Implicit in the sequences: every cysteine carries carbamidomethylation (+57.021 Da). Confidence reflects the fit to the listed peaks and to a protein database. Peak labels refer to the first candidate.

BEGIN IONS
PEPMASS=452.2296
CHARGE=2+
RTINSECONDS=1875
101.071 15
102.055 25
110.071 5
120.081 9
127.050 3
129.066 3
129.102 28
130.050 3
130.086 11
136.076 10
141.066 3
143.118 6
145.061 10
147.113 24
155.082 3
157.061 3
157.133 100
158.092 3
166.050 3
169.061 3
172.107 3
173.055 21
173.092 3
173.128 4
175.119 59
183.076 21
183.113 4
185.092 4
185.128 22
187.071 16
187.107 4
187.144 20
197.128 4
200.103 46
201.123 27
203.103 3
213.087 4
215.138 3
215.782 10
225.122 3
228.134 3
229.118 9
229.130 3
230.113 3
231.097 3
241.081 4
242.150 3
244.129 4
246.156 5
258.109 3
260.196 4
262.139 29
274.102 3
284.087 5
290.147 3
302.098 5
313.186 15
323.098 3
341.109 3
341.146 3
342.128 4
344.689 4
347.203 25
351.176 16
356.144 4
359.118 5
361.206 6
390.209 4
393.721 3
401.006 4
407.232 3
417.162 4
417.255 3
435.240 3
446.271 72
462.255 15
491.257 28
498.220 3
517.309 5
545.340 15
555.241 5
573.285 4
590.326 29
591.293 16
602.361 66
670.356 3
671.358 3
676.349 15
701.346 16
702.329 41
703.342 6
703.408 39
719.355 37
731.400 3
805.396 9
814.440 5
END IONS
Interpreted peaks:
175.119  y1
246.156  y2
347.203  y3
446.271  y4
545.340  y5
602.361  y6
731.400  y7
173.055  b2
302.098  b3
359.118  b4
158.092  y1-NH3
229.130  y2-NH3
284.087  b3-H2O
341.109  b4-H2O
145.061  a2
274.102  a3
102.055  immonium E
Peptide call: DGEGVVTAR
Certainty: 0.99
Calculated monoisotopic mass: 902.4458 Da | Precursor neutral mass: 902.445 Da | Order not fixed by the main ion series: D1-G2

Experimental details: Enzyme: trypsin. Spectrometer: Q Exactive HF.